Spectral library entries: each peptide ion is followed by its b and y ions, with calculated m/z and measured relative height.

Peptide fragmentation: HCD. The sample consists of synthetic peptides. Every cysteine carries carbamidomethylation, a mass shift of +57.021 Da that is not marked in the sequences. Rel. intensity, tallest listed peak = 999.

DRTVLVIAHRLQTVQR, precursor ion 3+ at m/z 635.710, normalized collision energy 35
175.119   999 (y_1)
272.135   166 (b_2)
303.178   48 (y_2)
342.706   24 (b_6++)
373.183   48 (b_3)
402.246   24 (y_3)
450.772   71 (y_7++)
472.251   48 (b_4)
503.294   119 (y_4)
519.302   119 (y_8++)
554.820   143 (y_9++)
581.346   166 (b_10++)
585.336   166 (b_5)
611.362   309 (y_10++)
631.352   190 (y_5)
637.888   48 (b_11++)
660.897   428 (y_11++)
684.404   333 (b_6)
701.917   71 (b_12++)
717.439   571 (y_12++)
744.436   404 (y_6)
752.441   71 (b_13++)
766.973   357 (y_13++)
797.488   119 (b_7)
801.976   166 (b_14++)
817.497   642 (y_14++)
866.005   238 (b_15++)
868.525   190 (b_8)
1005.584   48 (b_9)

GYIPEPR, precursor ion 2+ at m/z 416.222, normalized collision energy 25
221.092   210 (b_2)
249.637   180 (y_4++)
272.172   210 (y_2)
306.179   50 (y_5++)
334.176   40 (b_3)
401.214   10 (y_3)
498.267   999 (y_4)
611.351   90 (y_5)

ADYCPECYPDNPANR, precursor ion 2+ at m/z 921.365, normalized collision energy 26
175.119   50 (y_1)
289.162   60 (y_2)
350.135   230 (b_3)
457.252   310 (y_4)
510.165   290 (b_4)
571.295   150 (y_5)
666.786   569 (y_11++)
686.322   20 (y_6)
736.261   80 (b_6)
746.801   480 (y_12++)
783.374   729 (y_7)
828.333   80 (y_13++)
896.291   90 (b_7)
946.438   280 (y_8)
1059.355   190 (b_8)
1106.468   170 (y_9)
1235.511   50 (y_10)
1332.564   999 (y_11)
1385.477   50 (b_11)
1492.594   20 (y_12)

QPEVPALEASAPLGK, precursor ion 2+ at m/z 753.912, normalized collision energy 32
147.113   40 (y_1)
204.134   250 (y_2)
226.119   40 (b_2)
317.218   50 (y_3)
355.161   70 (b_3)
414.271   689 (y_4)
454.230   40 (b_4)
485.308   130 (y_5)
527.301   270 (y_11++)
551.282   80 (b_5)
572.340   130 (y_6)
622.320   90 (b_6)
643.377   190 (y_7)
772.420   170 (y_8)
885.504   160 (y_9)
956.541   90 (y_10)
1053.594   999 (y_11)
1152.662   40 (y_12)
1281.705   70 (y_13)

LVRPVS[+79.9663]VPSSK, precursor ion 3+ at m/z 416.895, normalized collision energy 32
147.113   330 (y_1)
185.134   40 (b_3++)
209.618   280 (y_4++)
213.160   80 (b_2)
234.145   330 (y_2)
321.177   350 (y_3)
369.261   120 (b_3)
416.228   50 (b_7++)
418.230   999 (y_4)
517.298   60 (y_5)
518.763   60 (y_9++)
565.382   90 (b_5)
568.297   70 (y_10++)